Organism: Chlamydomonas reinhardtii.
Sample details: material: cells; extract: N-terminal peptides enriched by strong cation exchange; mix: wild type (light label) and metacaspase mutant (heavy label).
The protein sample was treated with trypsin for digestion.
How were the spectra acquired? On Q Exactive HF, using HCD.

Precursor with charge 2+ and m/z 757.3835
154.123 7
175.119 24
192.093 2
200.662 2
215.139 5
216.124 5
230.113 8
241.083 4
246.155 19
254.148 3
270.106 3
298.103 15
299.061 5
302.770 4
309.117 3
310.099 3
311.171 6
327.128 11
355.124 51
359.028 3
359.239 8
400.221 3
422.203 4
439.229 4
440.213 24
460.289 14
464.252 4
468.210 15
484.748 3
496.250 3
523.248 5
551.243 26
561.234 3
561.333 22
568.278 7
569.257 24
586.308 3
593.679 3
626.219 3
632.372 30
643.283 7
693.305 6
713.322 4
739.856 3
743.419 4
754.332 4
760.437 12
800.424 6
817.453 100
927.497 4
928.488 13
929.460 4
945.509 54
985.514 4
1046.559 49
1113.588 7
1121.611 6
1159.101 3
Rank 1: [Gln->pyro-Glu]-QEGGLTQGQATTLAR
Confidence: 0.99
Calculated mass: 1512.7532 Da | Mass error: -0.5 ppm | Matched intensity: 81% | Backbone bonds with an ion: 13 of 14 | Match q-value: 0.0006 | Organism: Chlamydomonas reinhardtii | Observed mass: 1512.752 Da | Order not shown by the fragments: Q1-E2
Explained peaks:
y1 175.12
int LT 215.14
int TQ 230.11
b2 241.08
y2 246.16
a3 270.11
b3 298.10
a4 327.13
b4 355.12
y3 359.24
y8-H2O++ 400.22
a5 440.21
y4 460.29
y9-H2O++ 464.25
b5 468.21
b6-H2O 551.24
y5 561.33
b6 569.26
y6 632.37
b8 754.33
y7 760.44
y8-NH3 800.42
y8 817.45
y9-H2O 927.50
y9-NH3 928.49
y9 945.51
y10 1046.56